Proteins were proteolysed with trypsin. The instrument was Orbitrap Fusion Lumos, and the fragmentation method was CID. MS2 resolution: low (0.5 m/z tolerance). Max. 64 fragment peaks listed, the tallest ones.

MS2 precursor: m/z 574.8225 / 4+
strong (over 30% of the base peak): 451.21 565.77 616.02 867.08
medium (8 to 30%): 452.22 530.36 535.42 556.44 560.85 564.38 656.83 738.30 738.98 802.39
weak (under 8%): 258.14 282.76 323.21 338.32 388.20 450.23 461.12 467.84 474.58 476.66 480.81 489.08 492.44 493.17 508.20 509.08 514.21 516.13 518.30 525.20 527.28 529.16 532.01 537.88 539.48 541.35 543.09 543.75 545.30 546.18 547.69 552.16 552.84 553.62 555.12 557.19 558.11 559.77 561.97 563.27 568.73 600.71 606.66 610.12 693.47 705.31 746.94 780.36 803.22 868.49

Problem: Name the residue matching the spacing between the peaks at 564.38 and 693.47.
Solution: They sit 129.09 apart, and that matches glutamate (E) (residue mass 129.04).

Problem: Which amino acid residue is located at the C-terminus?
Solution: The residue is lysine (K).

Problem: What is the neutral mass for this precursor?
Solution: The m/z less the proton mass (1.00728), all multiplied by 4, is 2295.261 Da.

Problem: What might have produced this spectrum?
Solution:
1) [+304.2071]-LASEIEDHIYQELK[+304.2071] (confidence 99%)

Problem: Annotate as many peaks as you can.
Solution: 451.21 is y1; 452.22 is y1+i; 564.38 is y2; 656.83 is b9²⁺; 693.47 is y3; 705.31 is b4; 738.30 is b10²⁺; 802.39 is b11²⁺; 867.08 is b12²⁺

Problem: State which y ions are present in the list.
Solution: y1, y2 and y3.